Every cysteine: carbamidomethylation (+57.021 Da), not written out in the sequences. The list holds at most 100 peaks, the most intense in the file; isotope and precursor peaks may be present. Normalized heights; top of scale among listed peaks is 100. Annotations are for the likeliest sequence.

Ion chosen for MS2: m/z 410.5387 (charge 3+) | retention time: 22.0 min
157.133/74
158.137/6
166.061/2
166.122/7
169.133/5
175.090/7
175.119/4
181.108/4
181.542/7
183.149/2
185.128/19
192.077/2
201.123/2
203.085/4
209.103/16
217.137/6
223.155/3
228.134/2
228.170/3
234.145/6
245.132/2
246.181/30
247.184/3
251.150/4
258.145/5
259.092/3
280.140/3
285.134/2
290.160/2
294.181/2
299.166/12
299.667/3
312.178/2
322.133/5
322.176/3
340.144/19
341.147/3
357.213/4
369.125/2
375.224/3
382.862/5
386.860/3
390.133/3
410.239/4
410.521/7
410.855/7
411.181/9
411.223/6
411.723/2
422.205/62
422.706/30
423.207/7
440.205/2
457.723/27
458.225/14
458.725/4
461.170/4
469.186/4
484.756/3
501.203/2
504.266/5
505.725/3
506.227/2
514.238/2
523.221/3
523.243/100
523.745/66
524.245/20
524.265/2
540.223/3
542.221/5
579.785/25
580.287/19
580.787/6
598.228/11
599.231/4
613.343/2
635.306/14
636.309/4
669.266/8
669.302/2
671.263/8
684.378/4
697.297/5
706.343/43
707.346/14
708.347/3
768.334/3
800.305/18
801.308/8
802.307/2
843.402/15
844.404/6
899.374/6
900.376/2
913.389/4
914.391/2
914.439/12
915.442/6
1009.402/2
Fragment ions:
y2	246.181
y3	375.224
y4	504.266
y5	635.306
y6	706.343
y7	843.402
y7^2	422.205
y8	914.439
y8^2	457.723
y9^2	523.243
y10^2	579.785
y10^3	386.860
b2	185.128
b5	524.265
y2-18	228.170
y3-18	357.213
y9-18^2	514.238
a2	157.133
int MA-28	175.090
int AH-28	181.108
int MA	203.085
int AH	209.103
int LM-28	217.137
int LM	245.132
int EE	259.092
int AHA	280.140
int MAH	340.144
int MEE	390.133
int MAHA	411.181
int AMEE	461.170
int HAME	469.186
a2 M+1	158.137
y2 M+1	247.184
int MAH M+1	341.147
y7^2 M+1	422.706
y7^2 M+2	423.207
y8^2 M+1	458.225
y8^2 M+2	458.725
y9^2 M+1	523.745
y9^2 M+2	524.245
y10^2 M+1	580.287
y10^2 M+2	580.787
y5 M+1	636.309
y6 M+1	707.346
y6 M+2	708.347
y7 M+1	844.404
y8 M+1	915.442
Candidates:
* ALMAHAMEEVK	99%
Modifications: none | Calculated mass: 1228.5944 Da | Matched intensity: 76% | Peptide ends: one end was not made by the enzyme | Stretches of unproven order: V10-K11

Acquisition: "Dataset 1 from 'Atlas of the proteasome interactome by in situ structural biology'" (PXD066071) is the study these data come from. Taxonomy: Homo sapiens. Conditions of this sample: treatment: in situ SDA crosslinking with UV; fraction: SEC fraction 10. Cleavage enzyme: trypsin. Analysis was carried out on Orbitrap Eclipse.